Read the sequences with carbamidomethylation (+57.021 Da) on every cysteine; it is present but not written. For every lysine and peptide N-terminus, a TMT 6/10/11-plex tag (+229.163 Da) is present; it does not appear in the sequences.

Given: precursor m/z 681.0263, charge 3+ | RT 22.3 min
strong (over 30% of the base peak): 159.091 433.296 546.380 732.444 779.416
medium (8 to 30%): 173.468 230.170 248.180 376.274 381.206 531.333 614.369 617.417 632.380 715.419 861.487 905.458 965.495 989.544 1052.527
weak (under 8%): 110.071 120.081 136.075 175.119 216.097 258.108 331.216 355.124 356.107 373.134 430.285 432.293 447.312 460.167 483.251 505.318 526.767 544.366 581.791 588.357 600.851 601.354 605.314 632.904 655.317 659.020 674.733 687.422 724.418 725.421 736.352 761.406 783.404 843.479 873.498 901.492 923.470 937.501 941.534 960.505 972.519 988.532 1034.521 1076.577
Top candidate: TVTTM[Oxidation]WSQEDALGK
Confidence: 99%
Modified residues: oxidation on M5 | Formula: C83[13C]8H147N19[15N]2O29S | Share of listed intensity explained: 76% | Residues the ladder does not order: none
Matched peaks:
ion	m/z
immonium W	159.091
internal-SQ	216.097
intact tag	230.170
internal-QE	258.108
b1	331.216
internal-QED-H2O	355.124
internal-QED	373.134
y1	376.274
b2	430.285
y2	433.296
internal-SQED	460.167
b3	531.333
y3	546.380
b4-H2O	614.369
y4	617.417
b4	632.380
y5-NH3	715.419
y5	732.444
b5-H2O	761.406
b5	779.416
y6-H2O	843.479
y6	861.487
b6-CH4SO	901.492
a6	937.501
b6	965.495
y7-NH3	972.519
b7-CH4SO	988.532
y7	989.544
b7-H2O	1034.521
b7	1052.527
y8	1076.577

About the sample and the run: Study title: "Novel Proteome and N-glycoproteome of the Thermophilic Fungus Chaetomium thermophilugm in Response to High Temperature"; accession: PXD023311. The material is from Thermochaetoides thermophila. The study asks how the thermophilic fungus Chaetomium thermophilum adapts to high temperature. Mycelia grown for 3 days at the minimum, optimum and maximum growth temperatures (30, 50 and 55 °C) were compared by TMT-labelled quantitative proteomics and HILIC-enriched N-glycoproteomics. Conditions of this sample: strain: CGMCC 3.17990; material: mycelium; medium: CCM medium; time: 3 days growth; temperature: 30, 50 and 55 °C mixed in one TMT set; fraction: 3. Protein digestion was performed with trypsin. Fragmentation: HCD; instrument: Q Exactive Plus.